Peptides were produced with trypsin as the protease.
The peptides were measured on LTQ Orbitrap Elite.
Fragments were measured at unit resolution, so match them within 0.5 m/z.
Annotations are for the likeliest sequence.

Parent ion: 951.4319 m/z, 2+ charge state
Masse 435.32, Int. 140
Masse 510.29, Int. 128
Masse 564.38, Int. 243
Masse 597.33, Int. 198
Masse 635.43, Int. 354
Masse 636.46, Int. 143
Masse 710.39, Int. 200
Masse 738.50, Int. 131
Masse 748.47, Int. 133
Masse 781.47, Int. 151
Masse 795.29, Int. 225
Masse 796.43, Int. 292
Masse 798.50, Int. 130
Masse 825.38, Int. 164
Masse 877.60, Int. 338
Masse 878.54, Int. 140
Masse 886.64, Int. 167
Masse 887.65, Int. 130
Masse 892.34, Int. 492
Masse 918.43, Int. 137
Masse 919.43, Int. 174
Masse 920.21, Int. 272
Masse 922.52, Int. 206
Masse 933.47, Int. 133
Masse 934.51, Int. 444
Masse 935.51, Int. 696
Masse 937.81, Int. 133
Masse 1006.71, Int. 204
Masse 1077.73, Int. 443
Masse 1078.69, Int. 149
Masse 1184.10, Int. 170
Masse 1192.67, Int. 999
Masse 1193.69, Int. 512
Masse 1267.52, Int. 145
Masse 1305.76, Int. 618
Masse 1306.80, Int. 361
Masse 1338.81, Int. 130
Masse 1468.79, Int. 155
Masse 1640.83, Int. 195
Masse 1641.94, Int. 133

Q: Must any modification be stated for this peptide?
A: Yes, report oxidation on M2.

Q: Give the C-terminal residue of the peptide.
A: R, that is, arginine.

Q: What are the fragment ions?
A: y3 +IFR at 435.32, y4 +E at 564.38, y5 +A at 635.43, y6 +L at 748.47, y7 +E at 877.60, y8 +E at 1006.71, y9 +A at 1077.73, y10 +D at 1192.67, y11 +I at 1305.76, y12 +Y at 1468.79, y14 +DG at 1640.83, b5 at 597.33, b6 +I at 710.39, b7 +D at 825.38, b11 at 1267.52, y5 isotope at 636.46, y7 isotope at 878.54, y9 isotope at 1078.69, y10 isotope at 1193.69, y11 isotope at 1306.80, y14 isotope at 1641.94

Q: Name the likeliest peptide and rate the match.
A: NM(+15.99)DGYIDAEELAEIFR
Confidence in the match: 0.99